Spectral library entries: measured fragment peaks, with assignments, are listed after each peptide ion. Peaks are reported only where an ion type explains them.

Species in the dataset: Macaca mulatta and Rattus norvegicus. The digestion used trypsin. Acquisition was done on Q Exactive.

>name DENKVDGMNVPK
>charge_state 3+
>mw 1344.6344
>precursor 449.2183
102.06 : 12.05 [imm. E]; 104.05 : 21.33 [imm. M]; 129.10 : 100.00 [y1-18]; 130.09 : 21.24 [y1-17]; 147.11 : 43.98 [y1]; 217.08 : 46.92 [a2]; 226.15 : 18.40 [y2-18]; 244.16 : 93.09 [y2]; 245.08 : 12.71 [b2]; 440.24 : 9.42 [y4-17]
457.28 : 13.58 [y4]; 645.34 : 12.98 [y6]; 760.36 : 21.72 [y7]; 859.43 : 14.71 [y8]
Probability: 99%

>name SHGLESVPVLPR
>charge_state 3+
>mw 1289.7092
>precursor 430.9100
102.06 : 9.00 [imm. E]; 110.07 : 55.76 [imm. H]; 158.09 : 7.92 [y1-17]; 175.12 : 52.49 [y1]; 225.10 : 24.60 [b2]; 255.14 : 16.91 [y2-17]; 272.17 : 16.50 [y2]; 282.12 : 17.11 [b3]; 291.19 : 45.61 [y5^2]; 367.21 : 7.44 [a4]
385.25 : 39.84 [y3]; 395.21 : 10.88 [b4]; 484.32 : 38.26 [y4]; 524.25 : 12.88 [b5]; 581.38 : 100.00 [y5]; 593.27 : 31.37 [b6-18]; 611.28 : 26.12 [b6]; 692.34 : 10.08 [b7-18]
Probability: 99%

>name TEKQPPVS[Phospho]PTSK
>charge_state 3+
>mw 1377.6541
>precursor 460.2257
101.07 : 17.27 [imm. Q]; 102.06 : 11.37 [imm. E]; 129.10 : 100.00 [y1-18]; 130.09 : 10.39 [y1-17]; 147.11 : 15.26 [y1]; 203.10 : 47.00 [a2]; 231.10 : 17.63 [b2]; 234.14 : 18.90 [y2]; 240.13 : 22.09 [int(EK-18)]; 257.16 : 9.69 [int(KQ)]
258.14 : 6.88 [int(EK)]; 292.65 : 10.86 [b5^2]; 341.18 : 12.62 [b6^2]; 359.19 : 12.96 [b3]; 386.20 : 12.15 [int(EKQ)]; 397.72 : 18.42 [y8-98^2]; 398.18 : 6.68 [y7^2]; 432.24 : 35.55 [y4]; 446.71 : 17.37 [y8^2]; 469.24 : 15.95 [b4-18]
483.26 : 13.34 [int(EKQP)]; 487.25 : 60.06 [b4]; 501.27 : 44.73 [y5-98]; 567.28 : 7.89 [b5-17]; 584.31 : 21.03 [b5]; 599.24 : 7.61 [y5]; 600.33 : 32.59 [y6-98]; 697.39 : 50.63 [y7-98]; 794.44 : 34.77 [y8-98]; 795.36 : 10.72 [y7]
892.42 : 21.75 [y8]
Probability: 99%

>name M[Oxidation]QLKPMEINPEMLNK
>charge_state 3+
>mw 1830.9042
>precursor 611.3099
129.10 : 100.00 [y1-18]; 130.09 : 5.11 [y1-17]; 147.11 : 5.29 [y1]; 261.15 : 14.03 [y2]; 276.10 : 6.09 [b2]; 358.14 : 19.38 [int(PME)]; 366.19 : 5.94 [y6^2]; 389.18 : 5.72 [b3]; 505.28 : 14.40 [y4]; 634.32 : 5.80 [y5]
731.37 : 38.01 [y6]; 874.41 : 7.76 [b7]
Probability: 99%

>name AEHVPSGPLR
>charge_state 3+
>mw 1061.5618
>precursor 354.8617
84.04 : 24.06 [imm. E-18]; 86.10 : 100.00 [imm. L/I]; 102.06 : 17.46 [imm. E]; 110.07 : 42.26 [imm. H]; 175.12 : 61.36 [y1]; 193.13 : 23.17 [y3^2]; 288.20 : 21.42 [y2]; 338.14 : 41.56 [b3]; 385.26 : 29.20 [y3]; 409.22 : 9.77 [a4]
437.21 : 18.07 [b4]; 442.27 : 26.89 [y4]; 529.31 : 19.24 [y5]; 626.36 : 9.65 [y6]
Probability: 99%

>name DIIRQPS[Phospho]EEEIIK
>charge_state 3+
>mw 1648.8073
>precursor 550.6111
129.10 : 10.05 [y1-18]; 130.09 : 9.48 [y1-17]; 147.11 : 15.78 [y1]; 201.12 : 100.00 [a2]; 229.12 : 11.56 [b2]; 242.19 : 1.89 [y2-18]; 260.20 : 13.81 [y2]; 270.19 : 3.42 [int(IR)]; 285.17 : 1.60 [int(RQ)]; 373.28 : 3.86 [y3]
398.25 : 5.10 [int(IRQ)]; 498.30 : 3.84 [b4]; 502.32 : 2.99 [y4]; 598.37 : 1.87 [a5]; 605.82 : 10.96 [y10-98^2]; 626.36 : 5.98 [b5]; 631.37 : 2.20 [y5]; 662.37 : 34.89 [y11-98^2]; 711.36 : 4.85 [y11^2]; 829.43 : 1.04 [y7-98]
926.48 : 5.98 [y8-98]
Probability: 99%